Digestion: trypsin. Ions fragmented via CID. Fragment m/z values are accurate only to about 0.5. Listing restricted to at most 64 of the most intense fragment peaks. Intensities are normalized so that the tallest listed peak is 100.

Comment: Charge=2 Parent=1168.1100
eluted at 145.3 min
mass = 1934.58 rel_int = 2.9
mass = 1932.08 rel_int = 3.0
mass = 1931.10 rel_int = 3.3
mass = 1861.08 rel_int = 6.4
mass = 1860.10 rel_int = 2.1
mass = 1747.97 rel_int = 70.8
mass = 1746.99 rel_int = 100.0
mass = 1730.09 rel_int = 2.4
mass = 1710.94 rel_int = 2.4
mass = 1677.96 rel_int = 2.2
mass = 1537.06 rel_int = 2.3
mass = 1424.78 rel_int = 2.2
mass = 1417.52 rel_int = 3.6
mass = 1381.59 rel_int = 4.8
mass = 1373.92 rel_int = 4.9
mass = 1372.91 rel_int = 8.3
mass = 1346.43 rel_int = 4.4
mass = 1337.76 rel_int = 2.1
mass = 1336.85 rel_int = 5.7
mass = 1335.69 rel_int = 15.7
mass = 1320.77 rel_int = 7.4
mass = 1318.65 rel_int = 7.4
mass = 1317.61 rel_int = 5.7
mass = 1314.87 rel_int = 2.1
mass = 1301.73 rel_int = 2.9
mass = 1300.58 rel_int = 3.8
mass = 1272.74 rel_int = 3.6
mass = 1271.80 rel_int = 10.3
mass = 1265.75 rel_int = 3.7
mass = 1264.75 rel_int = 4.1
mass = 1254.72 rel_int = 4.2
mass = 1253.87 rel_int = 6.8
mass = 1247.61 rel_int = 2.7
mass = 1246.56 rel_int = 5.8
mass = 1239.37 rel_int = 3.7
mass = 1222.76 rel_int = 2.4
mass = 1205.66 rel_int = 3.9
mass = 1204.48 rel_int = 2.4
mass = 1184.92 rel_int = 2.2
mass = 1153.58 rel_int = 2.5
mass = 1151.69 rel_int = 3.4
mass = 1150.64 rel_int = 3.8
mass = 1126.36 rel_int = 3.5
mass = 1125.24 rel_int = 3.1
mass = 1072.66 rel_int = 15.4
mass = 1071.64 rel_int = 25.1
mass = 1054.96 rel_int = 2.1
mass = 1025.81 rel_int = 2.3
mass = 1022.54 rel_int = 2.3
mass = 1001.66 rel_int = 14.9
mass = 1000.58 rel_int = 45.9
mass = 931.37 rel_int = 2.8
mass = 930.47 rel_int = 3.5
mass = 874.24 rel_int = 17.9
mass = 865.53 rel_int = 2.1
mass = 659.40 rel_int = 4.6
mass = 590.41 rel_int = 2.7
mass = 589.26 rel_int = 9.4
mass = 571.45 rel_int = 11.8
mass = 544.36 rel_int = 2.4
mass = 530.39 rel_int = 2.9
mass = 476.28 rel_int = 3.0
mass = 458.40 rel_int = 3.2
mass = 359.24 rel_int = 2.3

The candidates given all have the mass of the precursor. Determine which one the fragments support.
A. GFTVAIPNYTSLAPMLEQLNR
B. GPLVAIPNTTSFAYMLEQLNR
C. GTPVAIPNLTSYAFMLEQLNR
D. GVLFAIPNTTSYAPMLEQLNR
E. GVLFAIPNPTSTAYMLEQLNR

Final answer: A, GFTVAIPNYTSLAPMLEQLNR. Count the b and y ions that match: 17 for A, 2 for B, 2 for C, 6 for D and 2 for E.

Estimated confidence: high, 99%
Peak assignments:
| m/z | ion |
|---|---|
| 530.39 | y4 |
| 659.40 | y5 |
| 1000.58 | y8 |
| 1071.64 | y9 |
| 1271.80 | y11 |
| 1372.91 | y12 |
| 1746.99 | y15 |
| 874.24 | y15 2+ |
| 1860.10 | y16 |
| 930.47 | y16 2+ |
| 1931.10 | y17 |
| 476.28 | b5 |
| 589.26 | b6 |
| 1151.69 | b11 |
| 1264.75 | b12 |
| 1335.69 | b13 |
| 1253.87 | y11-H2O |
| 458.40 | b5-H2O |
| 571.45 | b6-H2O |
| 1318.65 | b13-NH3 |
| 590.41 | b6 M+1 |
| 1001.66 | y8 M+1 |
| 1072.66 | y9 M+1 |
| 1265.75 | b12 M+1 |
| 1272.74 | y11 M+1 |
| 1336.85 | b13 M+1 |
| 1373.92 | y12 M+1 |
| 1747.97 | y15 M+1 |
| 1932.08 | y17 M+1 |